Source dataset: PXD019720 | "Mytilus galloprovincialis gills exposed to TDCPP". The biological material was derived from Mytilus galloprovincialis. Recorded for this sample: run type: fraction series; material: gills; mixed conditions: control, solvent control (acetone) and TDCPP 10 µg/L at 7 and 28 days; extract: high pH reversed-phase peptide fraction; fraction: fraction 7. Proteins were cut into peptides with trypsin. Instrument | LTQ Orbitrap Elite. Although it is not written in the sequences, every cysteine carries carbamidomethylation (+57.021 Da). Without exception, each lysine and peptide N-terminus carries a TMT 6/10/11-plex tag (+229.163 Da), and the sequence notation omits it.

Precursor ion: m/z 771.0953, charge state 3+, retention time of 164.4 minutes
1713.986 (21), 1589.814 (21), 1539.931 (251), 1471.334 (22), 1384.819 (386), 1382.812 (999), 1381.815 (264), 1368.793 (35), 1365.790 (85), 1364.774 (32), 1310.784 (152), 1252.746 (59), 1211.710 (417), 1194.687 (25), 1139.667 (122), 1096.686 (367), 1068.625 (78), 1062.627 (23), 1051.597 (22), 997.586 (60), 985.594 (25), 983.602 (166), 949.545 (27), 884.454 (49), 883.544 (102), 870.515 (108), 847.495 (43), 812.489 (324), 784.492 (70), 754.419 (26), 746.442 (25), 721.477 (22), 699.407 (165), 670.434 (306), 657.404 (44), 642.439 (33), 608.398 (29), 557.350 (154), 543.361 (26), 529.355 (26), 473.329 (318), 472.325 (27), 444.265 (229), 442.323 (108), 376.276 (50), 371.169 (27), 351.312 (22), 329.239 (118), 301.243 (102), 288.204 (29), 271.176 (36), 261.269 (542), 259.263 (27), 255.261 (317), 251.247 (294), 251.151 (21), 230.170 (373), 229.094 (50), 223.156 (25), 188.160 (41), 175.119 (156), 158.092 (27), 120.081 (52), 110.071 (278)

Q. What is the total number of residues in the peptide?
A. 15 residues in total.

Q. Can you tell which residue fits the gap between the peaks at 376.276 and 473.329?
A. With a residue mass of 97.053, proline (P) matches the gap of 97.053.

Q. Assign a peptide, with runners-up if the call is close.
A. VLPCLHLLCETCIPK
Match confidence: very high

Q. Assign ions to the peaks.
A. y1 +K = 376.276, y2 +P = 473.329, y4 +CI = 746.442, y5 +T = 847.495, b1 +V = 329.239, b2 +L = 442.323, b4 +PC = 699.407, b5 +L = 812.489, b6 +H = 949.545, b7 +L = 1062.627, a1 = 301.243, a5 = 784.492, imm(H) = 110.071, whole tag = 230.170

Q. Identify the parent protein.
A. Tripartite motif-containing protein 2/3 (MGAL_10B011758, A0A8B6E6E7), residues 153 to 167.